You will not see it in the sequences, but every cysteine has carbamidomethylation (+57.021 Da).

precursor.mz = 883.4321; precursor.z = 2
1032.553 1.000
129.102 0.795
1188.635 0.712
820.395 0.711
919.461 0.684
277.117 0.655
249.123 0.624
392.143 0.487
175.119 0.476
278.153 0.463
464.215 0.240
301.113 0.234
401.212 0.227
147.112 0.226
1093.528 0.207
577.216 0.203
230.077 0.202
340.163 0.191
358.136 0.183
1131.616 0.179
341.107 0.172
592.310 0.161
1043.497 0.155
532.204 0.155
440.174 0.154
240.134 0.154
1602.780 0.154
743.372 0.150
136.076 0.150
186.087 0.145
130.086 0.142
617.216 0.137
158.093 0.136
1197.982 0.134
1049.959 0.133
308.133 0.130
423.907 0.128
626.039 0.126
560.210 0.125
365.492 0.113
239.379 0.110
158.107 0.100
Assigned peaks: 147.11 [y1 +K], 278.15 [y2 +M], 464.22 [y4 +GE], 592.31 [y5 +K], 820.40 [y7 +NN], 919.46 [y8 +V], 1032.55 [y9 +I], 1131.62 [y10 +V], 1188.64 [y11 +G], 277.12 [b2 +FE], 392.14 [b3 +D], 129.10 [y1-18], 130.09 [y1-17], 617.22 [b6-17], 249.12 [a2], 158.09 [int. NA-28], 186.09 [int. NA], 230.08 [int. DN], 301.11 [int. DNA], 358.14 [int. DNAG]
First choice: FEDNAGVIVNNKGEMK at M+1 (prob. 90%)
Molecular formula: C75H121N21O26S
Calculated monoisotopic mass: 1763.8512 Da
Explained intensity: 69%
Backbone bonds with an ion: 11 of 15
Taxon: Homo sapiens
Stretches of unproven order: F1-E2, N4-A5, G13-E14

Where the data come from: The sample is from Homo sapiens. Recorded for this sample: clinical group: rheumatoid arthritis; material: CD8+ T cells; treatment: tocilizumab; time: 4 months; method: LC-MS/MS Q Exactive. Dissociation method: HCD.